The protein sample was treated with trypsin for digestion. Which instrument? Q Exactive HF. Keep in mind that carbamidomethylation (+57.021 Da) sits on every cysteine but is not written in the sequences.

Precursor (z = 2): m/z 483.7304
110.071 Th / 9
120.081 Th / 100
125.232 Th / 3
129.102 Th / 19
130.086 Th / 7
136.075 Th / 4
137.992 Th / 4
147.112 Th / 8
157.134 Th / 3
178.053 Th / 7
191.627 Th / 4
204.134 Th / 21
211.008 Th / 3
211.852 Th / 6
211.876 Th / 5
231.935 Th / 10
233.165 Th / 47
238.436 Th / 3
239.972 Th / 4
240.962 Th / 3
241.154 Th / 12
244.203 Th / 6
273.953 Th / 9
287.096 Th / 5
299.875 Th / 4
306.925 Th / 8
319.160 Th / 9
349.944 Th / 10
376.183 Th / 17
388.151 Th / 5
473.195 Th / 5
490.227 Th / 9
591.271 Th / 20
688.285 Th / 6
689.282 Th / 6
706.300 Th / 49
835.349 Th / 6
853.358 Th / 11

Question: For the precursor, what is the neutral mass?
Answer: The m/z less the proton mass (1.00728), all multiplied by 2, is 965.446 Da.

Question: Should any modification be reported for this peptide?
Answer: No, nothing to report.

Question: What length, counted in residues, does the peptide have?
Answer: Residues: 9.

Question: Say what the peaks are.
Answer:
- 120.08: imm(F)
- 129.10: y1-H2O
- 130.09: y1-NH3
- 147.11: y1
- 204.13: y2
- 233.17: a2
- 287.10: internal-NGD
- 319.16: y3
- 376.18: b3
- 473.20: y5-NH3
- 490.23: y5
- 591.27: b5
- 688.29: y7-H2O
- 689.28: y7-NH3
- 706.30: y7
- 835.35: y8-H2O
- 853.36: y8

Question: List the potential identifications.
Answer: LFDTNGDGK
Assignment confidence: 0.99
Runners-up: none in contention

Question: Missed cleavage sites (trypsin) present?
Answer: There are none.

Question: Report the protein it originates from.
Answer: Glycine betaine/proline betaine-binding periplasmic protein (proX, P0AFM3, Escherichia coli), residues 143 to 151.

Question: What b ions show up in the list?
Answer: b3 and b5.

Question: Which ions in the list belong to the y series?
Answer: y1, y2, y3, y5, y7 and y8.